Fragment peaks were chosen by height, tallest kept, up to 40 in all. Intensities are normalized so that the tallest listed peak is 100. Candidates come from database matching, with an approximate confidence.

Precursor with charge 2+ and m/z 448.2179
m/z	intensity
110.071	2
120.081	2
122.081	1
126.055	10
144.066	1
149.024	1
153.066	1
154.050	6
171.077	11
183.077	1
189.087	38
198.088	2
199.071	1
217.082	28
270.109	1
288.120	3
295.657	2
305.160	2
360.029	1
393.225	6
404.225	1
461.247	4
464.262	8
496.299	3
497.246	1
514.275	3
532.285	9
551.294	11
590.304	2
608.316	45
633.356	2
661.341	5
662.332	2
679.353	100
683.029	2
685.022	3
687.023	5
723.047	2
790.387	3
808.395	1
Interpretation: SEAGSAARF
Chance of being right: 0.99
Modified residues: none
Molecular formula: C37H58N12O14
Theoretical neutral mass: 894.4195 Da
Bonds covered: 6 of 8
Source protein: Zinc finger protein Rlf (RLF, Q13129)
Residues: 1399-1407
Precursor neutral mass: 894.421 Da
Ion assignments: 393.225 = y3, 464.262 = y4, 551.294 = y5, 608.316 = y6, 679.353 = y7, 808.395 = y8, 217.082 = b2, 288.120 = b3, 305.160 = y2-NH3, 590.304 = y6-H2O, 295.657 = y6-H2O++, 661.341 = y7-H2O, 662.332 = y7-NH3, 790.387 = y8-H2O, 199.071 = b2-H2O, 270.109 = b3-H2O, 189.087 = a2, 120.081 = immonium F

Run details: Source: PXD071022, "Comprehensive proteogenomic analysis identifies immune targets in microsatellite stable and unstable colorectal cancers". The specimen is from Homo sapiens. Sample details: material: primary tumor tissue (sigmoid colon); clinical group: colon adenocarcinoma; extract: HLA class I peptides (W6/32 immunoprecipitation). No enzymatic digestion preceded the measurement of these peptides. Instrument of acquisition: Orbitrap Ascend.